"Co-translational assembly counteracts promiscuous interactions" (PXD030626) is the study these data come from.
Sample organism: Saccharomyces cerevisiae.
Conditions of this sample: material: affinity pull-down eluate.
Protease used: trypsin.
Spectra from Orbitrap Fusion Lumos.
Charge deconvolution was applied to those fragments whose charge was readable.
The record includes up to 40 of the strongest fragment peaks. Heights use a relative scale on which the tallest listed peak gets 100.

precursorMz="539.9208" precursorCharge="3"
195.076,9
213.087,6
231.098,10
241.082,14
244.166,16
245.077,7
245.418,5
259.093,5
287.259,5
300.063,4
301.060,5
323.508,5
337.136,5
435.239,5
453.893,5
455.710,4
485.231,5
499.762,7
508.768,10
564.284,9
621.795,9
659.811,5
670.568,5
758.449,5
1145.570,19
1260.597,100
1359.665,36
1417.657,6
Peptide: EEVDEEEEEKKPK (99%)
PTMs: none
Formula: C67H108N16O30
Theoretical neutral mass: 1616.7417 Da
Intensity explained: 79%
Bond coverage: 6 of 12
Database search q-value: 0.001
Measured neutral mass: 1616.741 Da
Cleavage: one end was not made by the enzyme
Residues the ladder does not order: E8-K11, P12-K13
Matched peaks:
- 244.17: y2
- 758.45: y6
- 508.77: y8^2
- 1145.57: y9
- 1260.60: y10
- 1359.67: y11
- 453.89: y11^3
- 259.09: b2
- 435.24: y7-H2O^2
- 499.76: y8-H2O^2
- 564.28: y9-H2O^2
- 621.80: y10-H2O^2
- 241.08: b2-H2O
- 231.10: a2
- 245.08: internal-DE